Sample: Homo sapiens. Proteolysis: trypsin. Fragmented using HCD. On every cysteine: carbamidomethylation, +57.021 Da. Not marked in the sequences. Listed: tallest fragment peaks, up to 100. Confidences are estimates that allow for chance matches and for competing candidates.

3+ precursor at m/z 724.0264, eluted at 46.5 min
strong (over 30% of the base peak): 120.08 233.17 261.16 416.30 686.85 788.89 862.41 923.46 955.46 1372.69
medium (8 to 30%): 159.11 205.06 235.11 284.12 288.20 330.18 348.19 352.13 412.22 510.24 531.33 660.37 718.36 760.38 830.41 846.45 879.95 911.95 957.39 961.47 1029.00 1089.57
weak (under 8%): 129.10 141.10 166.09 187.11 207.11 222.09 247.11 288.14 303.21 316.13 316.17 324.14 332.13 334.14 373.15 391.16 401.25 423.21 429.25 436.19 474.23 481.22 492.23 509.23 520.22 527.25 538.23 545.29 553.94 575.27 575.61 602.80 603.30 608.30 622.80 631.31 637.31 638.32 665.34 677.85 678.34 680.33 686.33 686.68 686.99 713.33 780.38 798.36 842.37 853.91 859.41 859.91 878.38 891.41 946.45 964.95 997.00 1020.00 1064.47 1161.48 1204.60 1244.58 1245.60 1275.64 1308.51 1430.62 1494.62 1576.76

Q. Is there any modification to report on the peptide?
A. Yes, specifically oxidation on M5.

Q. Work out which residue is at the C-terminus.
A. Lysine, symbol K.

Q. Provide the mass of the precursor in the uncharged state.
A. 2169.057 Da, found by subtracting 1.00728 from the m/z and multiplying the difference by 3.

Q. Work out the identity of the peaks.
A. {"y2": 303.21, "y3": 416.30, "y4": 531.33, "y5": 660.37, "y6": 846.45, "y7": 961.47, "y8": 1089.57, "y8++": 545.29, "y9": 1204.60, "y9++": 602.80, "y10": 1275.64, "y10++": 638.32, "y11": 1372.69, "y11++": 686.85, "y12++": 760.38, "y13": 1576.76, "y13++": 788.89, "y14++": 862.41, "y15++": 911.95, "y15+++": 608.30, "y16++": 955.46, "y16+++": 637.31, "y17++": 1029.00, "y17+++": 686.33, "b2": 261.16, "b3": 348.19, "y1-H2O": 129.10, "y11-H2O++": 677.85, "y11-NH3++": 678.34, "y14-CH4SO++": 830.41, "y15-CH4SO++": 879.95, "y16-CH4SO++": 923.46, "y16-H2O++": 946.45, "y17-CH4SO++": 997.00, "y17-H2O++": 1020.00, "b3-H2O": 330.18, "b4-H2O": 429.25, "b7-H2O": 780.38, "a2": 233.17, "p-NH3+++": 718.36, "internal SV-CO": 159.11, "internal SV": 187.11, "internal M(+15.99)G": 205.06, "internal FS-CO": 207.11, "internal FS": 235.11, "internal VM(+15.99)": 247.11, "internal PAD": 284.12, "internal WE-CO": 288.14, "internal WE": 316.13, "internal FPA": 316.17, "internal SVM(+15.99)": 334.14, "internal M(+15.99)GF": 352.13, "internal SVM(+15.99)G": 391.16, "internal PADK": 412.22, "internal PADKD": 527.25, "internal PADKDW": 713.33, "F immonium": 120.08, "y9++ 13C": 603.30}

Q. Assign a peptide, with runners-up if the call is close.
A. IFSVM(+15.99)GFPADKDWEDIRK
Match probability: 99%